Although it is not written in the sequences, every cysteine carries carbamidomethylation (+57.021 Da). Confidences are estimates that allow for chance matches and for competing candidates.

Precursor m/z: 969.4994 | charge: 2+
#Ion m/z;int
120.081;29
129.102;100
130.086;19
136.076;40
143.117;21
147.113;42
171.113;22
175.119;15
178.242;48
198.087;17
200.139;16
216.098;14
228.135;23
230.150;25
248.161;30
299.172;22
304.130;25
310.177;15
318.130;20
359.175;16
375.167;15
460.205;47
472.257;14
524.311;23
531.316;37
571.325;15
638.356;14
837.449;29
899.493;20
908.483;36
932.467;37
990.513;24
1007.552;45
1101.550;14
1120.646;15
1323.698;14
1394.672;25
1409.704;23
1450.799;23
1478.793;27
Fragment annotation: {"y1 +K": 147.113, "y2 +T": 248.161, "y4 +YI": 524.311, "y5 +N": 638.356, "y7 +AQ": 837.449, "y8 +A": 908.483, "y9 +V": 1007.552, "y10 +I": 1120.646, "y13 +PFN": 1478.793, "b2 +TK": 230.150, "b4 +DD": 460.205, "b10": 1101.550, "y1-18": 129.102, "y1-17": 130.086, "y9-17": 990.513, "int. VA-28": 143.117, "int. VA": 171.113, "int. NI-28": 200.139, "int. NI": 228.135, "int. PFN": 359.175, "int. PFNI": 472.257, "int. PFNIV": 571.325, "F immonium": 120.081, "Y immonium": 136.076}
Best match: TKDDPFNIVAAQNYITK
Certainty: secure
Molecular formula: C87H136N22O28
Theoretical neutral mass: 1936.9894 Da
Mass error: -2.7 ppm
Share of listed intensity explained: 65%
Cleavages seen: 10 of 16
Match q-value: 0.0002
Neutral mass: 1936.984 Da
Stretches of unproven order: T1-K2, P5-N7, A11-Q12, Y14-I15

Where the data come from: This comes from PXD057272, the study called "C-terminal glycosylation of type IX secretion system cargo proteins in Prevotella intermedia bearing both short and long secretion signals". The specimen is from Prevotella intermedia ATCC 25611 = DSM 20706. The sample: strain: ATCC 25611; medium: brain-heart infusion and tryptic soy broth with hemin, vitamin K and cysteine; time: 24 h growth. The protease used was trypsin. Acquisition was done on Orbitrap Fusion Lumos.